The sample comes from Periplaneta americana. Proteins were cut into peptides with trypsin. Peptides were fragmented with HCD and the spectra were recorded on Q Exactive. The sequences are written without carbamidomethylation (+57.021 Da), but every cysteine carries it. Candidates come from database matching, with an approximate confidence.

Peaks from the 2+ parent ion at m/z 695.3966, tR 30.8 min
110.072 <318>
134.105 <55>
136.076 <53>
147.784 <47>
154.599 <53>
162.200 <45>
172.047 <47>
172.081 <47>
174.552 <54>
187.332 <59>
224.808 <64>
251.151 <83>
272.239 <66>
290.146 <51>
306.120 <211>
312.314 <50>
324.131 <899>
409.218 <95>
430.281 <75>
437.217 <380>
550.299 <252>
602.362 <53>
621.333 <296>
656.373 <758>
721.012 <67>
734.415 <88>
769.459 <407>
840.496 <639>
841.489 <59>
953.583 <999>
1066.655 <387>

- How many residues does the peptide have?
  It has 13 residues.

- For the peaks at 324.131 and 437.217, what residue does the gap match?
  The spacing of 113.086 matches leucine or isoleucine (L/I), whose residue mass is 113.084.

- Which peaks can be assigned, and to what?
  430.281 y4; 656.373 y6; 769.459 y7; 840.496 y8; 953.583 y9; 1066.655 y10; 602.362 y11^2; 324.131 b3; 437.217 b4; 550.299 b5; 621.333 b6; 734.415 b7; 306.120 b3-18; 409.218 a4; 251.151 HL internal; 110.072 immonium H

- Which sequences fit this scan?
  GEHLLAIPEAIAR
Assignment confidence: 99%

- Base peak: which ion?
  That's y9 at m/z 953.583, in other words the last 9 residues (LAIPEAIAR), charge 1+.

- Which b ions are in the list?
  b3, b4, b5, b6 and b7.